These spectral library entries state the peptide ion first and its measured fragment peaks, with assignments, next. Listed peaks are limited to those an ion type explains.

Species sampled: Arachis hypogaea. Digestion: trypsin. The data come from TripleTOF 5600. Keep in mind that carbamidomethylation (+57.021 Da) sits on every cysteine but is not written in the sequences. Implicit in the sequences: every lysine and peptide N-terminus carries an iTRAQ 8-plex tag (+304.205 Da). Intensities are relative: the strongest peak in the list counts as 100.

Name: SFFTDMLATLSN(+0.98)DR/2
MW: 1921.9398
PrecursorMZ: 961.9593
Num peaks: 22
175.121 18 y1
290.144 100 y2
305.211 8 intact tag
387.159 5 y3-18
392.241 21 b1
405.171 14 y3
475.180 5 y4-17
492.200 5 y4
511.321 7 a2
658.387 5 a3
686.392 13 b3
777.361 7 y7
902.454 15 b5
952.981 10 prec-18^2
1003.508 5 y9-18
1021.513 8 y9
1033.506 8 b6
1136.539 6 y10
1146.591 11 b7
1237.592 9 y11
1300.655 6 b9-18
1384.636 5 y12
Estimated confidence: 99%

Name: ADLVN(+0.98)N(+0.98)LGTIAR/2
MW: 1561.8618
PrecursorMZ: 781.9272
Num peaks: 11
175.116 9 y1
491.274 29 b2
604.354 14 b3
630.398 43 y6
745.430 20 y7
818.462 12 b5
860.451 11 y8
933.501 99 b6
1072.606 9 y10
1103.591 13 b8
1562.870 100 prec
Estimated confidence: 99%